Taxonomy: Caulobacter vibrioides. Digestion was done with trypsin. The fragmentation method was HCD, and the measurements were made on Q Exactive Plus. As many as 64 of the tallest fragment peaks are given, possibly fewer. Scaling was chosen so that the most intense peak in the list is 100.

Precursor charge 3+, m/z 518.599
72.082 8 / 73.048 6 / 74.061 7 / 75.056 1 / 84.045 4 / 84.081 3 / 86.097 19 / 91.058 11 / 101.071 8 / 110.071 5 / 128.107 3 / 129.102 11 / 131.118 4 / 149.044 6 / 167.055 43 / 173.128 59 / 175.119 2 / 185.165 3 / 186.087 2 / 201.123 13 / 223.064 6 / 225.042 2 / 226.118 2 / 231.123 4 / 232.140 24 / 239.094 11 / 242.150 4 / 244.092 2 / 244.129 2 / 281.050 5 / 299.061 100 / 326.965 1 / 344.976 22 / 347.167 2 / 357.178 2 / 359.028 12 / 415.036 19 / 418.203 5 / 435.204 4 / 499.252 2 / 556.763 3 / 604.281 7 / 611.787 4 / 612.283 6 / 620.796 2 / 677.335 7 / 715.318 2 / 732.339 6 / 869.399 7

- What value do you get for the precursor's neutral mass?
  Taking the proton mass 1.00728 off the m/z and then multiplying by 3 gives 1552.775 Da.

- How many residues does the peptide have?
  Its length is 13 residues.

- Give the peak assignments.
    175.119 y1 +R
  232.140 y2 +G
  347.167 y3 +D
  418.203 y4 +A
  604.281 y5 +W
  732.339 y6 +Q
  869.399 y7 +H
  435.204 y7++
  499.252 y8++ +K
  556.763 y9++ +D
  620.796 y10++ +Q
  677.335 y11++ +L
  201.123 b2 +TV
  715.318 y6-NH3
  611.787 y10-H2O++
  612.283 y10-NH3++
  74.061 a1
  173.128 a2
  244.092 ADG internal
  357.178 LQD internal
  72.082 immonium V
  84.045 immonium Q-NH3
  84.081 immonium K-NH3
  86.097 immonium L/I
  101.071 immonium Q
  110.071 immonium H

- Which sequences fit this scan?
  TVLQDKHQWADGR (prob. 0.99)

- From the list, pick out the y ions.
  y1, y2, y3, y4, y5, y6, y7, y8, y9, y10 and y11.

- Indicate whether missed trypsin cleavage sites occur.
  The chain stayed uncut after K6, which makes 1.

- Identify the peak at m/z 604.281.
  m/z 604.281 is due to y5, that is, the last 5 residues (WADGR), charge 1+.

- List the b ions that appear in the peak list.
  b2.